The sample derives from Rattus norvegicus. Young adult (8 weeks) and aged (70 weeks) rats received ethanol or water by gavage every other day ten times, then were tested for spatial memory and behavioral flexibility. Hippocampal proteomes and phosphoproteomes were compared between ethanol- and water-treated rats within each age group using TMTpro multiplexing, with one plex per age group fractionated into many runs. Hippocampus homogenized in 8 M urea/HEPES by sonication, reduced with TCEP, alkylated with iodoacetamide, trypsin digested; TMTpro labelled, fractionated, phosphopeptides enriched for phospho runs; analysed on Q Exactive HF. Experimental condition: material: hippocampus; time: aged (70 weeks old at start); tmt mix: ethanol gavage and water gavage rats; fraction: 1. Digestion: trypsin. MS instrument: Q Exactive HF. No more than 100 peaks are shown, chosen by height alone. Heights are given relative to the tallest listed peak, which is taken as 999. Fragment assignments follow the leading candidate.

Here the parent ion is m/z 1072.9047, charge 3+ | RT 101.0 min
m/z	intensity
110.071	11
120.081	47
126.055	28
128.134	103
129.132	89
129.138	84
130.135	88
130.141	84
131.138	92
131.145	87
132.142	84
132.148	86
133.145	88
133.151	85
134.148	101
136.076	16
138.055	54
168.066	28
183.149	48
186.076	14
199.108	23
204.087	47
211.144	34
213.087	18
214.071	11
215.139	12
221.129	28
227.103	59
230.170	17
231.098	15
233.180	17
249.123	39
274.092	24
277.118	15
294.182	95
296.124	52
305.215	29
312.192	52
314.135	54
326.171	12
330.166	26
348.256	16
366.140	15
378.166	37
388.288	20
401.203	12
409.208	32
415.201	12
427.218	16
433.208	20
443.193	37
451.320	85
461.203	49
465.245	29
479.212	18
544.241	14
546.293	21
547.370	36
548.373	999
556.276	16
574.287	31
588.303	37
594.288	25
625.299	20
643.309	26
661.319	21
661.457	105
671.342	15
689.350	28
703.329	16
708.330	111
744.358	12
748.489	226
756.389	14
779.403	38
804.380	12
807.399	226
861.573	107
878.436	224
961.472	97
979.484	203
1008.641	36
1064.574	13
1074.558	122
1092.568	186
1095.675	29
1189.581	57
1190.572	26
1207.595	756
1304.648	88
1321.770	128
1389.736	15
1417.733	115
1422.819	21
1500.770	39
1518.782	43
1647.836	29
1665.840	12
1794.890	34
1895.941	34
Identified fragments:
- 451.320: y1
- 548.373: y2
- 661.457: y3
- 748.489: y4
- 861.573: y5
- 1008.641: y6
- 1095.675: y7
- 1321.770: y9
- 1422.819: y10
- 465.245: b1
- 594.288: b2
- 708.330: b3
- 807.399: b4
- 878.436: b5
- 979.484: b6
- 1092.568: b7
- 1207.595: b8
- 1304.648: b9
- 1417.733: b10
- 1518.782: b11
- 1665.840: b12
- 1794.890: b13
- 1895.941: b14
- 961.472: b6-H2O
- 1074.558: b7-H2O
- 1189.581: b8-H2O
- 1500.770: b11-H2O
- 1647.836: b12-H2O
- 779.403: a4
- 1064.574: a7
- 1389.736: a10
- 183.149: int PI-CO
- 199.108: int TP
- 211.144: int PI
- 213.087: int DP
- 215.139: int TL
- 221.129: int TF-CO
- 227.103: int PE
- 231.098: int ET
- 249.123: int TF
- 277.118: int FE
- 294.182: int PIT-H2O
- 296.124: int PES-H2O
- 312.192: int PIT
- 314.135: int PES
- 326.171: int LDP
- 330.166: int TLD
- 378.166: int TFE
- 401.203: int ATLD
- 427.218: int TLDP
- 461.203: int PESF
- 479.212: int TFET
- 574.287: int PESFI
- 588.303: int PITFE
- 661.319: int PESFIS
- 689.350: int PITFET
- 120.081: Imm-F
- 305.215: intact tag
- 128.134: reporter ion
- 129.132: reporter ion
- 129.138: reporter ion
- 130.135: reporter ion
- 130.141: reporter ion
- 131.138: reporter ion
- 131.145: reporter ion
- 132.142: reporter ion
- 132.148: reporter ion
- 133.145: reporter ion
- 133.151: reporter ion
- 134.148: reporter ion
Top hit: (+304.21)-C(+57.02)ENVATLDPITFETPESFISLPK(+304.21), 99%
Chemical formula: C133[13C]14H232N28[15N]4O45S
Error: +0.0 ppm
Share of listed intensity explained: 91%
Backbone bonds with an ion: 21 of 22
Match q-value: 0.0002